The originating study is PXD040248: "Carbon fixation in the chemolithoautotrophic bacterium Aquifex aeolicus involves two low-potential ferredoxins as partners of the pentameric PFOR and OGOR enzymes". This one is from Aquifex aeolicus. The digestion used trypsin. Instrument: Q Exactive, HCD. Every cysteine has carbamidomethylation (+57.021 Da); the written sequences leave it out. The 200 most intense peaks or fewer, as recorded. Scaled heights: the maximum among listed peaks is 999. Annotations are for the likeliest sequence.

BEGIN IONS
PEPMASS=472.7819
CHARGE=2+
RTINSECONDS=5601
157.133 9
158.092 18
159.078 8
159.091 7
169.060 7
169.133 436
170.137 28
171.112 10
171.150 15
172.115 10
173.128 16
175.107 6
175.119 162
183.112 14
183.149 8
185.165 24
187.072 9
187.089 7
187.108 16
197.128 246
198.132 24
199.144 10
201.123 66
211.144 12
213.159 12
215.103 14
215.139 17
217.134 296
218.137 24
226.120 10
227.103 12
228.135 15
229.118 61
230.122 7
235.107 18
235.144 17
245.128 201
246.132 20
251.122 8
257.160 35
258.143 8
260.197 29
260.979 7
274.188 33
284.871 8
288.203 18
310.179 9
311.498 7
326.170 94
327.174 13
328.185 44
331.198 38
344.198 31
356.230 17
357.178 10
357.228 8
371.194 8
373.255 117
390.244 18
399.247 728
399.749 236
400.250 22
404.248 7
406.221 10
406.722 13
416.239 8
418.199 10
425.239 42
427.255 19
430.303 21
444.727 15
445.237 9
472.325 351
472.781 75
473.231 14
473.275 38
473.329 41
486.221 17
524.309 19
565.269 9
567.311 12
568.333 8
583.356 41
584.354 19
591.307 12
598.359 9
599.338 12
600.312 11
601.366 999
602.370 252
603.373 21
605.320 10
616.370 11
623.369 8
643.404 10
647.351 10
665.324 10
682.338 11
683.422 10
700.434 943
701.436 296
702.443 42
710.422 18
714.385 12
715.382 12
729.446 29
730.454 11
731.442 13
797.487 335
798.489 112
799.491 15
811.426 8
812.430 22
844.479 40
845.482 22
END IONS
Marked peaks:
- 601.366: y5
- 700.434: y6
- 399.247: y7^2
- 169.133: internal PV-CO
- 797.487: y7
- 701.436: y6 isotope
- 217.134: a2
- 602.370: y5 isotope
- 197.128: internal PV
- 399.749: y7^2 isotope
- 245.128: b2
- 175.119: y1
- 373.255: y3
- 798.489: y7 isotope
- 326.170: internal PVE
- 472.781: parent^2
- 201.123: internal VE-CO
- 229.118: internal VE
- 328.185: internal VEV
- 702.443: y6 2nd isotope
- 425.239: internal PVEV
- 583.356: y5-H2O
- 257.160: y2-NH3
- 274.188: y2
- 344.198: b3
- 170.137: internal PV-CO isotope
- 198.132: internal PV isotope
- 218.137: a2 isotope
- 400.250: y7^2 2nd isotope
- 603.373: y5 2nd isotope
- 246.132: b2 isotope
- 524.309: internal PVEVV
- 427.255: internal VEVV
- 584.354: y5-H2O isotope
- 158.092: y1-NH3
- 390.244: y7-H2O^2
- 356.230: y3-NH3
- 799.491: y7 2nd isotope
- 171.150: internal VV-CO
- 327.174: internal PVE isotope
- 199.144: internal VV
- 230.122: internal VE isotope
Peptide matches:
* FPVEVVVR, 0.99
Mods: none | Theoretical neutral mass: 943.5491 Da | Mass error: +0.2 ppm | Bonds covered: 6 of 7 | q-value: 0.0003 | Protein: Phosphoribosylaminoimidazole-succinocarboxamide synthase (purC, O67881) | Protein positions: 87-94 | Organism: Aquifex aeolicus | Neutral mass: 943.549 Da